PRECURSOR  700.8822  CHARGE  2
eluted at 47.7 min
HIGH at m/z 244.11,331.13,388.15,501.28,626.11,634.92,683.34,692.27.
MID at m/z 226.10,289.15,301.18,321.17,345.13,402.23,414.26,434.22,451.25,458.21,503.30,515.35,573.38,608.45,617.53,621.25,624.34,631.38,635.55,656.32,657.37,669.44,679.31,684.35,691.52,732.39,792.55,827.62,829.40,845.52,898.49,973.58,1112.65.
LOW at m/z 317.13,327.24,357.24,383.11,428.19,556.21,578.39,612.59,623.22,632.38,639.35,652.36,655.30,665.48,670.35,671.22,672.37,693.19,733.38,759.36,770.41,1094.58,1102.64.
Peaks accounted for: 289.15 = y2; 402.23 = y3; 428.19 = b4; 503.30 = y4; 556.21 = b5; 608.45 = y10(2+); 631.38 = y5; 632.38 = y5 isotope; 634.92 = b11(2+); 652.36 = b6-NH3; 669.44 = b6; 670.35 = b6 isotope; 672.37 = y11(2+); 692.27 = prec-H2O(2+); 732.39 = y6; 733.38 = y6 isotope; 770.41 = b7; 845.52 = y7; 898.49 = b8; 973.58 = y8; 1094.58 = b10-H2O; 1102.64 = y9; 1112.65 = b10
Sequence: GQLEQLTQTLRN
Estimated confidence: 99%
Theoretical neutral mass: 1399.7419 Da; Precursor mass error: +5.6 ppm; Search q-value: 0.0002; Protein's organism: Acidithiobacillus caldus

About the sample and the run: Organism: Acidithiobacillus caldus. Acetone-precipitated proteins dissolved in urea/thiourea, reduced with DTT, alkylated with iodoacetamide, digested with LysC then trypsin, desalted on STAGE tips; nano-LC with a 180 min gradient, Orbitrap MS/MS, positive mode, data-dependent acquisition. Sample conditions: strain: DSM 8584; genome: GCF_000175575.2; setting: axenic continuous culture, 38 °C; medium: Mackintosh basal salt medium with 5 mM potassium tetrathionate, pH 2.0. Digestion enzyme: trypsin. Measured on LTQ Orbitrap Elite (CID). Fragment tolerance: 0.5 m/z.